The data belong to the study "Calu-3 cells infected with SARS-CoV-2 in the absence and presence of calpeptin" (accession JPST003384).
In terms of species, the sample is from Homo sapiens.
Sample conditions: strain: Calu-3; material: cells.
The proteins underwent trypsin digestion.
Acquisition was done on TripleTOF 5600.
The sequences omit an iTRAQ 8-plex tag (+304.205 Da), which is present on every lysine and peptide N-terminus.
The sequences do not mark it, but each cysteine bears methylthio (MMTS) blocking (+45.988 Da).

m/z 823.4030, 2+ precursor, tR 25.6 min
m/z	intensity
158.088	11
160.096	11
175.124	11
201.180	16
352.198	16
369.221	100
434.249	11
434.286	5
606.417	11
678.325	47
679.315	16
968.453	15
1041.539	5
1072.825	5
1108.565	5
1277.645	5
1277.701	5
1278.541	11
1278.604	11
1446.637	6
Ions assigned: y3 (369.221), b3 (678.325), y3-NH3 (352.198), b1 (434.249)
Possible identities:
1) EEDPATGTGDPPR, fairly high
Modified residues: only the fixed ones | Calculated mass: 1644.7898 Da | Precursor mass error: +1.0 ppm | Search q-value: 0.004 | Neutral mass: 1644.791 Da | Stretches of unproven order: E2-D3, P4-D10, P11-R13